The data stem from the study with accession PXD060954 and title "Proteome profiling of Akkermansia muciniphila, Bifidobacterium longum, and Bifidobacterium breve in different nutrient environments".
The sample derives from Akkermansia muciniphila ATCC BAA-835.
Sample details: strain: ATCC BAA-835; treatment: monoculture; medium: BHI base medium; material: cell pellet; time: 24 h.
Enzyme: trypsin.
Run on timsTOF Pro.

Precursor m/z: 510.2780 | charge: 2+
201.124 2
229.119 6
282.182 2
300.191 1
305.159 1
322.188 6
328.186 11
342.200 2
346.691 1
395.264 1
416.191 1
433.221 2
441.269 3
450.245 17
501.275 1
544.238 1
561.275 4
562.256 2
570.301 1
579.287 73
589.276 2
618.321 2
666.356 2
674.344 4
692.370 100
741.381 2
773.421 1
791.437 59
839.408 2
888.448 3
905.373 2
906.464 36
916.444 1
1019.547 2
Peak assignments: {"y2+": 322.19, "y3+": 450.25, "y4+": 579.29, "y5+": 692.37, "y5++": 346.69, "y6+": 791.44, "y7+": 906.46, "b2+": 229.12, "b3+": 328.19, "b4+": 441.27, "y2-NH3+": 305.16, "y3-NH3+": 433.22, "y4-H2O+": 561.28, "y4-NH3+": 562.26, "y6-H2O+": 773.42, "y7-H2O+": 888.45, "a2+": 201.12, "a3+": 300.19, "parent-H2O++": 501.28, "parent+": 1019.55, "int VLE": 342.20}
Leading candidate: LDVLEQFR
Confidence: confident, 99%
Modified residues: none; Calculated mass: 1018.5447 Da; Bonds covered: 6 of 7; Organism: Akkermansia muciniphila